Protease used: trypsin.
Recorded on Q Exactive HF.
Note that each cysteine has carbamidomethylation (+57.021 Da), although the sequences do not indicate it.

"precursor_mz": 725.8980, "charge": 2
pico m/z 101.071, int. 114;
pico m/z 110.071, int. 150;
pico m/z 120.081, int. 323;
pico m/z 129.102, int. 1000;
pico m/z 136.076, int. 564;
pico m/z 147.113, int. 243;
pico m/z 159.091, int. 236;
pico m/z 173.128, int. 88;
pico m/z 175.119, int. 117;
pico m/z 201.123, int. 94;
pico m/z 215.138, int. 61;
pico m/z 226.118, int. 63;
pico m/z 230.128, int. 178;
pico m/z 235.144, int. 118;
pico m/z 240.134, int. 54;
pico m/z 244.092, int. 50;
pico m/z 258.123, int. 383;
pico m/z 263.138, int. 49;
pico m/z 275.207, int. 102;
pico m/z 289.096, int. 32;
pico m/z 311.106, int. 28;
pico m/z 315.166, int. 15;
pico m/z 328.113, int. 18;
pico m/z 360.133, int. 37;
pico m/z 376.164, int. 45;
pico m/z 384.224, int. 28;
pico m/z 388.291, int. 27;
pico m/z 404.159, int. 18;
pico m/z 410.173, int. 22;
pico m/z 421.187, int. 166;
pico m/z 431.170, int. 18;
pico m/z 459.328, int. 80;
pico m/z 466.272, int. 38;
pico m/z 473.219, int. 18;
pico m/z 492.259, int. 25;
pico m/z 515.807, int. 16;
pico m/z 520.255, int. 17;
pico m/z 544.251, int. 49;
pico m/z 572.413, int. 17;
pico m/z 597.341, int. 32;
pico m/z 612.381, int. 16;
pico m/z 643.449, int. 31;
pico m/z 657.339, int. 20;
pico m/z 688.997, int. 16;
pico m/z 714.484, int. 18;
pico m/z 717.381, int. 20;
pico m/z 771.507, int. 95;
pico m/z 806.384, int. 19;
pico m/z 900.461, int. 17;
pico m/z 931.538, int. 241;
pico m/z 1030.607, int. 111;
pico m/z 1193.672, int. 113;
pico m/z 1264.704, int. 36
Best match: WAYVCGAAIAIKK [confident, 99%]
Mods: only the fixed ones; Elemental formula: C68H107N17O16S; Calculated mass: 1449.7802 Da; Precursor mass error: +0.8 ppm; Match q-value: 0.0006; Observed mass: 1449.781 Da
Peak assignments: y1-H2O 129.102; immonium Y 136.076; b2 258.123; y1 147.113; y9 931.538; immonium W 159.091; a2 230.128; b3 421.187; int. YV-CO 235.144; y11 1193.672; y10 1030.607; y2 275.207; y8 771.507; y4 459.328; int. YV 263.138; y9²⁺ 466.272; int. CGAA 360.133; y12 1264.704; y11²⁺ 597.341; int. CGA 289.096; y6 643.449; y3 388.291; a4 492.259; precursor-NH3²⁺ 717.381; y7 714.484; y5 572.413; b4 520.255; y10²⁺ 515.807